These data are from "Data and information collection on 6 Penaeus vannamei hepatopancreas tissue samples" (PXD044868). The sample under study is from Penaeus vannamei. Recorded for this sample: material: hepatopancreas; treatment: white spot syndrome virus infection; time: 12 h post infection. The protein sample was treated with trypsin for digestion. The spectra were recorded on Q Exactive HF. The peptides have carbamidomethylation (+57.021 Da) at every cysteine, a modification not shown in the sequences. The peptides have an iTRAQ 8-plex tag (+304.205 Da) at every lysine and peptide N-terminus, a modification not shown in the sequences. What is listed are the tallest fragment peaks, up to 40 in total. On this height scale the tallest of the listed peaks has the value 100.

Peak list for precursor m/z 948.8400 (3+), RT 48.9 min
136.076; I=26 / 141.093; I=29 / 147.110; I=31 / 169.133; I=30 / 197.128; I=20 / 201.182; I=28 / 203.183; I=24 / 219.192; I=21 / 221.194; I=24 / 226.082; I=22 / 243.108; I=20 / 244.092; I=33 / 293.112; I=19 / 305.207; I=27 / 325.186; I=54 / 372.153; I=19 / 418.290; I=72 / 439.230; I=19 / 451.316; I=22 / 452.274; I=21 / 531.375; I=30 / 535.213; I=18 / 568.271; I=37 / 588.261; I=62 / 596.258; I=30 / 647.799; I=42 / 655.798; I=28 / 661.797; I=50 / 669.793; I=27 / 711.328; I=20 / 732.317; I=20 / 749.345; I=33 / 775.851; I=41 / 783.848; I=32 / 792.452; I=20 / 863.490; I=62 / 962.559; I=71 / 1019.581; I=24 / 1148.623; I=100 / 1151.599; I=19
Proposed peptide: FGGTANVEAPLTMIEGEESRK, probability 60% / another sequence or form, probability 40%
Precursor neutral mass: 2843.498 Da
Assignments: 451.316 y1; 452.274 b1; 1151.599 b9